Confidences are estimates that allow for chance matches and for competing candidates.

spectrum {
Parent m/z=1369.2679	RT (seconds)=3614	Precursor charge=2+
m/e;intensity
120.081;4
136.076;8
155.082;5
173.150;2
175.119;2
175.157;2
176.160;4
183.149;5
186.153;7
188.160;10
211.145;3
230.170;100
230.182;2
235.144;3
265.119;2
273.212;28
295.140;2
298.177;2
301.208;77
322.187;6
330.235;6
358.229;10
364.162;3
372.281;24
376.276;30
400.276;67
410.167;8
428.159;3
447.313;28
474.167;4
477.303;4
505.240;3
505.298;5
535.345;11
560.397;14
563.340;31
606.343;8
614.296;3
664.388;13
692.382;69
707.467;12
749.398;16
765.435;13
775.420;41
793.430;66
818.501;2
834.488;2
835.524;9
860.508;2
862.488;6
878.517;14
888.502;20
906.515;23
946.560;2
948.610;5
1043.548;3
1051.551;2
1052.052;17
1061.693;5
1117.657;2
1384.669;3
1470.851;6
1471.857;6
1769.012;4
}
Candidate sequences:
#1 (+229.16)-AVYETIPLSPGM(+15.99)GDLLQFIAK(+229.16) 98%
Calculated mass: 2736.5178 Da
Mass error: +1.3 ppm
Share of listed intensity explained: 83%
Backbone bonds with an ion: 13 of 20
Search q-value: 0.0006
Source protein: Phosphoethanolamine/phosphocholine phosphatase (Phospho1, Q8R2H9)
Organism: Mus musculus
Measured neutral mass: 2736.521 Da
Peak identities: {"y1": 376.276, "y2": 447.313, "y3": 560.397, "y4": 707.467, "y5": 835.524, "y6": 948.610, "y7": 1061.693, "b1": 301.208, "b2": 400.276, "b3": 563.340, "b4": 692.382, "b5": 793.430, "b6": 906.515, "y5-17": 818.501, "y12-64": 1470.851, "b5-18": 775.420, "b6-18": 888.502, "a1": 273.212, "a2": 372.281, "a3": 535.345, "a4": 664.388, "a5": 765.435, "a6": 878.517, "PG internal": 155.082, "IP-28 internal": 183.149, "IP internal": 211.145, "PLS internal": 298.177, "PGM(+15.99)GD internal": 474.167, "Imm-F": 120.081, "Imm-Y": 136.076, "whole tag": 230.170, "y12-64 iso1": 1471.857}

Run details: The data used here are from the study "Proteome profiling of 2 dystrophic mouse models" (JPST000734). organism=Mus musculus. Sample conditions: strain: C57BL/6 background; material: tibialis anterior muscle; health: mixed: healthy and Duchenne muscular dystrophy models; multiplexed genotypes: wild type, mdx, mdx52 (3 mice each); fraction: IEF fraction 37. Protein cleavage by trypsin. The fragmentation method was HCD, and the measurements were made on Q Exactive.